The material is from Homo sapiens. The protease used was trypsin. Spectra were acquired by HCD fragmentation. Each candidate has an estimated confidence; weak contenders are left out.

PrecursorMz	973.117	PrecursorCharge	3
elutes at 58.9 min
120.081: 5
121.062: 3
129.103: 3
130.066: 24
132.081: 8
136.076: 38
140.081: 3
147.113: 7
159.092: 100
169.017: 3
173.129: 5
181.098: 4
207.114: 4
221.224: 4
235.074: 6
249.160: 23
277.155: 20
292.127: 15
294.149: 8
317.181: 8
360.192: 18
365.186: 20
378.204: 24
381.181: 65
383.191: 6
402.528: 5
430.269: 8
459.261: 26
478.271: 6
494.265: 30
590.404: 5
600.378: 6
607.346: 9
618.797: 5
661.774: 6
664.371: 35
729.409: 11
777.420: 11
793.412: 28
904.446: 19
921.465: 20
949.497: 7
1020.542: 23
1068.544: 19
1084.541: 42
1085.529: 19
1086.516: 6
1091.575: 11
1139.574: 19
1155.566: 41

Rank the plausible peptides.
LYTVFNAFDDDSTSWAYQEGILSM[+15.9949]K (confidence 0.99)

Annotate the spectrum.
120.081 -> Imm-F, 129.103 -> y1-H2O, 136.076 -> Imm-Y, 147.113 -> y1, 159.092 -> Imm-W, 235.074 -> internal SM[+15.9949], 249.160 -> a2, 277.155 -> b2, 292.127 -> internal YQ, 294.149 -> y2, 317.181 -> y3-CH4SO, 360.192 -> b3-H2O, 378.204 -> b3, 381.181 -> y3, 430.269 -> y4-CH4SO, 459.261 -> b4-H2O, 494.265 -> y4, 607.346 -> y5, 664.371 -> y6, 793.412 -> y7, 904.446 -> y8-NH3, 921.465 -> y8, 1020.542 -> y9-CH4SO, 1084.541 -> y9, 1091.575 -> y10-CH4SO, 1155.566 -> y10

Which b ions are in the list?
b2 and b3.

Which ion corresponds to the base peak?
That peak, m/z 159.092, is Imm-W: the immonium ion of tryptophan.